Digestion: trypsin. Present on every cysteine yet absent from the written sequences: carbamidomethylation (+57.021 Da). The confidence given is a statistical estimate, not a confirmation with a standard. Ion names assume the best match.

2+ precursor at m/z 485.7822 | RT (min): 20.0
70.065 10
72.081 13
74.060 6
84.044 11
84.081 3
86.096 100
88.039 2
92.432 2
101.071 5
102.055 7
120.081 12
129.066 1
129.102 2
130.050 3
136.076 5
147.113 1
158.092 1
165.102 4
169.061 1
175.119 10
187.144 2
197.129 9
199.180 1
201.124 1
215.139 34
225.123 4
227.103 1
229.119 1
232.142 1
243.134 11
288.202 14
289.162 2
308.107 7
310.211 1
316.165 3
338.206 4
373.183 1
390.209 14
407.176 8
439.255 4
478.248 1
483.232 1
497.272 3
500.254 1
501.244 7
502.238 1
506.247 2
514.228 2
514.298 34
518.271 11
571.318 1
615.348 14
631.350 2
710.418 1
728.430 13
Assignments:
175.119,y1
288.202,y2
514.298,y4
615.348,y5
728.430,y6
243.134,b2
158.092,y1-NH3
497.272,y4-NH3
710.418,y6-H2O
225.123,b2-H2O
338.206,b3-H2O
439.255,b4-H2O
102.055,a1
215.139,a2
227.103,internal PE
70.065,imm(P)
74.060,imm(T)
84.044,imm(E-H2O)
86.096,imm(L/I)
Candidate: ELLTPELR - confident
Mods: none
Bond coverage: 5 of 7
Precursor neutral mass: 969.550 Da